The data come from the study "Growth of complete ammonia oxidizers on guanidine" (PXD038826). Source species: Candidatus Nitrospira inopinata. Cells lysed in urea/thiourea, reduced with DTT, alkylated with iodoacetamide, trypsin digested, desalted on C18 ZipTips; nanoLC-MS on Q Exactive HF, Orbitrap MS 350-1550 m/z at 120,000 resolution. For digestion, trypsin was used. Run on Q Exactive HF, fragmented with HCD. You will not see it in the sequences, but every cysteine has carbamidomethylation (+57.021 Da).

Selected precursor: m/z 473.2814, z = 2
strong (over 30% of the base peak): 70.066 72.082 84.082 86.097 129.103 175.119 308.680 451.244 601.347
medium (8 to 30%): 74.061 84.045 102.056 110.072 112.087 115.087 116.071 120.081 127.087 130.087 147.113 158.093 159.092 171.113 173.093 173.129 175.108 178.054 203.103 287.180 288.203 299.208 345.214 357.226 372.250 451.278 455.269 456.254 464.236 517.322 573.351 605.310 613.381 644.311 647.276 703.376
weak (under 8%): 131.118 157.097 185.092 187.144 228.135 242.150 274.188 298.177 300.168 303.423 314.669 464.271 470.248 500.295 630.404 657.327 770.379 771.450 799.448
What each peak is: 70.066 [imm(P)], 74.061 [imm(T)], 84.082 [imm(K-NH3)], 86.097 [imm(L/I)], 112.087 [imm(R-NH3)], 120.081 [imm(F)], 129.103 [y1-H2O], 130.087 [y1-NH3], 147.113 [y1], 173.129 [a2], 345.214 [y3], 357.226 [b3], 464.271 [precursor-H2O^2+], 573.351 [a5], 601.347 [b5], 771.450 [a7], 799.448 [b7]
First choice: SLRPFPTK
ID confidence: more likely than not, 80%
Other candidates: none of these [less likely, 20%]
Precursor neutral mass: 944.548 Da